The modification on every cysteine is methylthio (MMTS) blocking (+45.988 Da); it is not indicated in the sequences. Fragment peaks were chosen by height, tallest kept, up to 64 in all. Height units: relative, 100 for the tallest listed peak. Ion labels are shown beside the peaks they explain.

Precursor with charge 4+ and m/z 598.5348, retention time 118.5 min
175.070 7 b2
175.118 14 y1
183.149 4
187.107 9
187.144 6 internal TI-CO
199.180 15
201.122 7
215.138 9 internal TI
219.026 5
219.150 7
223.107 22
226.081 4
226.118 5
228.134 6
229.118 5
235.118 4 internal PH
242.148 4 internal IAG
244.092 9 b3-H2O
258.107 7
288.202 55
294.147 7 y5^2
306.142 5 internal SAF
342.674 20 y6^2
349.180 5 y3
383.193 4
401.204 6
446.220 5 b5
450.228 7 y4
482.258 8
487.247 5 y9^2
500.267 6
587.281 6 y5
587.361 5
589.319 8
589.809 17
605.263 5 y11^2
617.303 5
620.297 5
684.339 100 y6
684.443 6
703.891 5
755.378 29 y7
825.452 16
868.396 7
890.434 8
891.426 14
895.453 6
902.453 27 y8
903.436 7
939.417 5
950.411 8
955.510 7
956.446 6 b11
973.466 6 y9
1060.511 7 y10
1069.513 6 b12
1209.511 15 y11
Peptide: SSSAIAGHGSTILCSAFAPHTSSR (near certain, 99%)
Elemental formula: C99H159N31O34S2
Precursor mass error: -0.3 ppm
Matched intensity: 51%
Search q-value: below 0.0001
Observed mass: 2390.110 Da
Order not shown by the fragments: S3-I5, A6-T11

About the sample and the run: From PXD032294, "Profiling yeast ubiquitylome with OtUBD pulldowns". Taxon: Saccharomyces cerevisiae. Recorded for this sample: material: whole cell lysate, affinity pulldown eluate; medium: YPD; time: mid-exponential phase. Proteolytic enzyme: trypsin. MS/MS acquired on Q Exactive.